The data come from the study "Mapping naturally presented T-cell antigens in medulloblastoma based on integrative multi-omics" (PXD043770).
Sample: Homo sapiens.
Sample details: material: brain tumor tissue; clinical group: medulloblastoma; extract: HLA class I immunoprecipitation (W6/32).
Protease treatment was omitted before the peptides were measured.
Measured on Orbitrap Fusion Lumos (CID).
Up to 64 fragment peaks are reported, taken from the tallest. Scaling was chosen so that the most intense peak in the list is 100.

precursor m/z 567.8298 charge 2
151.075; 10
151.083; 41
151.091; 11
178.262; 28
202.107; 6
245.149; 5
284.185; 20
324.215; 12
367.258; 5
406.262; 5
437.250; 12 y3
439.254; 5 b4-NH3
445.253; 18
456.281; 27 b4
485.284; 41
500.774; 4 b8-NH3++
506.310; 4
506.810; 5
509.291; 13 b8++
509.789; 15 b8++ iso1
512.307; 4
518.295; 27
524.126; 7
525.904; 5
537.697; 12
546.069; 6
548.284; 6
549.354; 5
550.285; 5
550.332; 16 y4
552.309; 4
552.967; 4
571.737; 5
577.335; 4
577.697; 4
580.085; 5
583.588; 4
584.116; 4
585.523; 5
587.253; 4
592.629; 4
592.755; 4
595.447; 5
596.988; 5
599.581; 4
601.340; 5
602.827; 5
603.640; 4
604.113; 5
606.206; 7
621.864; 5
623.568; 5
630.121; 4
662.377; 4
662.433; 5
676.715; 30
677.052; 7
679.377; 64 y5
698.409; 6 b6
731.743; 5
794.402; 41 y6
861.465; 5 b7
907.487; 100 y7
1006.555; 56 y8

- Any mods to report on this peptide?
  No, nothing to report.

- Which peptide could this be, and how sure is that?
  KVIDEIYRV
Conf.: 0.99